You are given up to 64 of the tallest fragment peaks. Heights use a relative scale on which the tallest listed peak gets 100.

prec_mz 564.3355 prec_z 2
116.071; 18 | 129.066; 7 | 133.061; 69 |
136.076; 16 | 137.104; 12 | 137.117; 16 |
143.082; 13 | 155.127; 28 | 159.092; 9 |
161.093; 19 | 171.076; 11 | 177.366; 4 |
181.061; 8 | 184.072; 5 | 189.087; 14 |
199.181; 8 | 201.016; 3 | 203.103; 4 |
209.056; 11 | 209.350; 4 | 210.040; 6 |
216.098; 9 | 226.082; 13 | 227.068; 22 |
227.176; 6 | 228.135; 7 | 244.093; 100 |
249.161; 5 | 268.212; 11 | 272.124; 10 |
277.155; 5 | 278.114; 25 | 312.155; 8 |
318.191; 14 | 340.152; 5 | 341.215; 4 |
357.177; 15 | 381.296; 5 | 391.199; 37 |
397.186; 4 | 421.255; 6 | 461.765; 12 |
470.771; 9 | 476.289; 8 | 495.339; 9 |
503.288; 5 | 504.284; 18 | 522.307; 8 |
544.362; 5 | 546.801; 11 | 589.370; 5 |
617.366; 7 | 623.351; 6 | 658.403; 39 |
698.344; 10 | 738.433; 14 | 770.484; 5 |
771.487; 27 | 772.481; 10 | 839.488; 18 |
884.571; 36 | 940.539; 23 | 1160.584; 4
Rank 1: DQLIYNLLK(+8)
Conf.: probable
Other possibilities: none close
Mods: a heavy SILAC label on K9; Chemical formula: C46[13C]6H86N10[15N]2O15; Precursor error: +7.7 ppm; Backbone bonds with an ion: 7 of 8; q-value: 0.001; From protein: L-lactate dehydrogenase A chain (LDHA, P00338); Residues: 6-14
Fragment ions: 155.127: y1, 268.212: y2, 381.296: y3, 495.339: y4, 658.403: y5, 771.487: y6, 884.571: y7, 244.093: b2, 357.177: b3, 137.117: y1-18, 226.082: b2-18, 227.068: b2-17, 340.152: b3-17, 216.098: a2, 391.199: int(IYN), 504.284: int(LIYN), 136.076: immonium Y

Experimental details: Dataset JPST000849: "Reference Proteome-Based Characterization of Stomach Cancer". The sample is from Homo sapiens. Experimental condition: strain: MKN-74; material: cells; health: stomach cancer; fraction: fraction 7. Proteins were digested with trypsin. Which instrument and fragmentation? Q Exactive and HCD.